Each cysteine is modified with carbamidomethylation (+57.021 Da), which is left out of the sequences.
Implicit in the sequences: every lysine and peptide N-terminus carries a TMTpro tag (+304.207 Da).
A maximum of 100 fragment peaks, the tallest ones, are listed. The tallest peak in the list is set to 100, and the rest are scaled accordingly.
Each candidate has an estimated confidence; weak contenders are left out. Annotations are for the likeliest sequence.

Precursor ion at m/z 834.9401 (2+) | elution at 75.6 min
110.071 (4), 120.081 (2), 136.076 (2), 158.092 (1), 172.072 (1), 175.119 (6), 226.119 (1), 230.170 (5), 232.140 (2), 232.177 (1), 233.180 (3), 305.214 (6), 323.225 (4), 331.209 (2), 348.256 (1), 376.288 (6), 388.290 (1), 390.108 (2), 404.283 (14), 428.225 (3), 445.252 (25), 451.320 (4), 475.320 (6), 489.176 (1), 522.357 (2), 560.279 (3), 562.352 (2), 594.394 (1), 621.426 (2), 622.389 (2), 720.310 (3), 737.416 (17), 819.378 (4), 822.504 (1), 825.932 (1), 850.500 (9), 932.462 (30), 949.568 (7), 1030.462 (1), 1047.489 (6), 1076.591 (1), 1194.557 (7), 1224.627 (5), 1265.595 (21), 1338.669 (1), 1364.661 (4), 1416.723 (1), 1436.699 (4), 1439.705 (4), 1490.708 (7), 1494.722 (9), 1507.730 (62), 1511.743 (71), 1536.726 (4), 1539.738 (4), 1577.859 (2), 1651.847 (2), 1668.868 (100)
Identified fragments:
y1 175.119
y2 232.140
y3 331.209
y4 445.252
y5 560.279
y6 720.310
y7 819.378
y8 932.462
y9 1047.489
y10 1194.557
y11 1265.595
b1 404.283
b2 475.320
b3 622.389
b4 737.416
b5 850.500
b6 949.568
b8 1224.627
b9 1338.669
y1-NH3 158.092
y4-NH3 428.225
y9-NH3 1030.462
a1 376.288
a3 594.394
a5 822.504
precursor-H2O 2+ 825.932
precursor 1668.868
int CDN 390.108
int VCDN 489.176
imm. F 120.081
cleaved tag 305.214
Best hit: VAFDIVCDNVGR
Probability: 99%
Runners-up: -
Molecular formula: C66[13C]7H118N18[15N]2O22S
Error: +1.8 ppm
Bonds covered: 11 of 11
Precursor neutral mass: 1667.866 Da

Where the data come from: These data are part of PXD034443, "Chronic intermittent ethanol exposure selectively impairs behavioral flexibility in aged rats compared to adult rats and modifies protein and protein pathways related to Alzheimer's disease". Sampled organism(s): Rattus norvegicus. Experimental condition: material: hippocampus; time: aged (70 weeks old at start); tmt mix: ethanol gavage and water gavage rats; fraction: 3. Digestion enzyme: trypsin. The spectra were recorded on Q Exactive HF.